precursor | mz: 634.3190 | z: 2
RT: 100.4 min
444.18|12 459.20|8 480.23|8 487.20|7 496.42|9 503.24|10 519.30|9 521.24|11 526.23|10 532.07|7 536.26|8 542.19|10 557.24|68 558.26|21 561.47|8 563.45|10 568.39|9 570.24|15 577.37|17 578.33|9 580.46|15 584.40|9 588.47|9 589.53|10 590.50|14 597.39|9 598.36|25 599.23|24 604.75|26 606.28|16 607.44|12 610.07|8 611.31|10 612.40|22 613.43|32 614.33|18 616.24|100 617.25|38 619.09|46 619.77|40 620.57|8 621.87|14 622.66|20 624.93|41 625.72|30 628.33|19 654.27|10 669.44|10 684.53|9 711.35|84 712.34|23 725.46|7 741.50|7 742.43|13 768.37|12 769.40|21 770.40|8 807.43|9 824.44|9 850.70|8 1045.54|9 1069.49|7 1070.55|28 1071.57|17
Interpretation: DSQLIGQFGVGF 0.55
Ions assigned:
* 526.23 = y5
* 654.27 = y6
* 711.35 = y7
* 824.44 = y8
* 444.18 = b4
* 557.24 = b5
* 742.43 = b7
* 1045.54 = b10
* 597.39 = b6-NH3
* 725.46 = b7-NH3
* 624.93 = parent-H2O++
* 558.26 = b5 isotope
* 712.34 = y7 isotope

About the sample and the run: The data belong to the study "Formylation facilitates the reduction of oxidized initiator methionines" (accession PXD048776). The material is from Escherichia coli. The sample: method: C18 nanoLC, Orbitrap Fusion Lumos, positive mode, DDA CID. Enzyme used for proteolysis: trypsin. Fragmentation was carried out by CID. Fragments were measured at unit resolution, so match them within 0.5 m/z.